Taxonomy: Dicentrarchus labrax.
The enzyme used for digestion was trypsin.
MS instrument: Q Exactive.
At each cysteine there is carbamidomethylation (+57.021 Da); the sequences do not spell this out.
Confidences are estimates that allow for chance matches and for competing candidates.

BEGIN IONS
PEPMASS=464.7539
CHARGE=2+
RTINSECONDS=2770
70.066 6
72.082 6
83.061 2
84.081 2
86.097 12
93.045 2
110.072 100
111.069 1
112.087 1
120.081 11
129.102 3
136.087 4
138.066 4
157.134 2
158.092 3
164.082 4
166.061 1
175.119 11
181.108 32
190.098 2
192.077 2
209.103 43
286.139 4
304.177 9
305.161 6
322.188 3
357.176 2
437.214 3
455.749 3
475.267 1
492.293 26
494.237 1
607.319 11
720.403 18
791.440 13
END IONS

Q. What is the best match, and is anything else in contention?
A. HAIDGLFR
Estimated confidence: 0.99

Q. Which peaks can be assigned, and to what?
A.
| m/z | ion |
|---|---|
| 110.07 | Imm-H |
| 209.10 | b2 |
| 181.11 | a2 |
| 492.29 | y4 |
| 720.40 | y6 |
| 791.44 | y7 |
| 86.10 | Imm-L/I |
| 607.32 | b6 |
| 120.08 | Imm-F |
| 175.12 | y1 |
| 304.18 | b3-H2O |
| 305.16 | y2-NH3 |
| 286.14 | int(IDG) |
| 158.09 | y1-NH3 |
| 455.75 | prec-H2O++ |
| 322.19 | b3 |
| 437.21 | b4 |
| 357.18 | int(AIDG) |
| 112.09 | Imm-R-NH3 |
| 494.24 | b5 |
| 475.27 | y4-NH3 |

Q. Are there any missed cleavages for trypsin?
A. Missed sites: 0.

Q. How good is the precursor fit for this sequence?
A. Using the theoretical m/z of 464.7536, one obtains an error of +0.6 ppm.